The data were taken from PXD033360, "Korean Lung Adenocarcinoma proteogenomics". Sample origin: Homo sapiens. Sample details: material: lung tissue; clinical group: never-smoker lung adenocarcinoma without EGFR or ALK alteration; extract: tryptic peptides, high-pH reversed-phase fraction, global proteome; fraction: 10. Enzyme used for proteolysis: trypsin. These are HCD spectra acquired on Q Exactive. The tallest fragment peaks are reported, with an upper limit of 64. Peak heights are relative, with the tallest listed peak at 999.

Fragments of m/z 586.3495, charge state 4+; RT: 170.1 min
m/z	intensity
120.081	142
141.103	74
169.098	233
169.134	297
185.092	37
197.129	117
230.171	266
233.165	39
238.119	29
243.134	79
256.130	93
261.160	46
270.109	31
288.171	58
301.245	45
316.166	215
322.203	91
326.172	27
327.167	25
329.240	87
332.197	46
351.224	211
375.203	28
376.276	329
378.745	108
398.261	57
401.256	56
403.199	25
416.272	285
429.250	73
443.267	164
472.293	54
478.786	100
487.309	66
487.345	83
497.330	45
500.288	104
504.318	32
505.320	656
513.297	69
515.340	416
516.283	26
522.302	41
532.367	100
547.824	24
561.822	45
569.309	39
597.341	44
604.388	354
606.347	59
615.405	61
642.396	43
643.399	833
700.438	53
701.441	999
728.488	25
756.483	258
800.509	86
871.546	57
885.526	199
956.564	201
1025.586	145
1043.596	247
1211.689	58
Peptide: (tmt)-VSVQLEASPAFLAVPVEK(tmt)
Probability: 99%
Also possible: n/a
Mods: a TMT 6/10/11-plex tag on the N-terminus and a TMT 6/10/11-plex tag on K18
Precursor error: +1.1 ppm
Matched intensity: 86%
Bond coverage: 15 of 17
Organism: Homo sapiens
Observed mass: 2341.369 Da
Interpreted peaks: 120.081 = imm. F, 141.103 = PA-CO internal, 169.098 = PA internal, 169.134 = VP-CO internal, 185.092 = SP internal, 197.129 = VP internal, 230.171 = intact tag, 233.165 = FL-CO internal, 238.119 = ASP-H2O internal, 243.134 = LE internal, 256.130 = ASP internal, 261.160 = FL internal, 301.245 = a1, 316.166 = PAF internal, 326.172 = PVE internal, 327.167 = ASPA internal, 329.240 = b1, 332.197 = AFL internal, 351.224 = y4(2+), 376.276 = y1, 398.261 = b2-H2O, 403.199 = SPAF internal, 416.272 = b2, 429.250 = PAFL internal, 487.309 = y2-H2O, 487.345 = a3, 497.330 = b3-H2O, 500.288 = PAFLA internal, 505.320 = y2, 515.340 = b3, 604.388 = y3, 615.405 = a4, 643.399 = b4, 701.441 = y4, 728.488 = a5, 756.483 = b5, 800.509 = y5, 871.546 = y6, 885.526 = b6, 956.564 = b7, 1025.586 = b8-H2O, 1043.596 = b8, 1211.689 = b10